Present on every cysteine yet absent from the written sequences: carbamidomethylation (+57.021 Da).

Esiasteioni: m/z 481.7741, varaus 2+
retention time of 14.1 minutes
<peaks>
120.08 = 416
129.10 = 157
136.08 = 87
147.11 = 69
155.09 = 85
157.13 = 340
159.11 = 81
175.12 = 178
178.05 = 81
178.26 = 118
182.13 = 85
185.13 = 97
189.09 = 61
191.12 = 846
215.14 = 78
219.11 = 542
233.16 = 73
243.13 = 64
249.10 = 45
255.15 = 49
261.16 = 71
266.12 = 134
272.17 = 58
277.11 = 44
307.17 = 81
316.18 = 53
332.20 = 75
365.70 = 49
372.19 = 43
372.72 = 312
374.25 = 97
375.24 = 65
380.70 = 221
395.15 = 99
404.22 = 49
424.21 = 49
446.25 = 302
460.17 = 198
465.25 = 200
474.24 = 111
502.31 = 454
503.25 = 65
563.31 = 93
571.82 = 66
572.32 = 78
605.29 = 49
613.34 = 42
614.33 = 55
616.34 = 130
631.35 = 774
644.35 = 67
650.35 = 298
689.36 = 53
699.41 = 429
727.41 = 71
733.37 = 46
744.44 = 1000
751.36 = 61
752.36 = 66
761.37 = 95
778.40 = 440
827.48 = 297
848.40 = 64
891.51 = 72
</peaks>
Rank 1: AFLEQARK - very strong
PTMs: none; Chemical formula: C43H71N13O12; Intensity explained: 53%; Cleavages seen: 6 of 7; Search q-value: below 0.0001; From protein: Long-chain fatty acid transport protein 2 (Slc27a2, O35488); Location: 58-65; Species: Mus musculus; Measured neutral mass: 961.534 Da
Peak annotations: immonium F 120.08, y_1-H2O 129.10, y_1 147.11, a_2 191.12, int(LE-CO) 215.14, b_2 219.11, int(FL-CO) 233.16, int(LE) 243.13, int(FL) 261.16, y_5-H2O(2+) 307.17, y_5(2+) 316.18, b_3 332.20, y_6(2+) 372.72, y_3 374.25, y_7(2+) 446.25, y_4 502.31, y_5-H2O 613.34, y_5-NH3 614.33, y_5 631.35, y_6-NH3 727.41, y_6 744.44, y_7 891.51

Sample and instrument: The sample was obtained from Mus musculus. Sample conditions: material: liver; time: adult; extract: 80S ribosome (monosome) proteins. The protease used was trypsin. Instrument and fragmentation method: Orbitrap Fusion Lumos, HCD.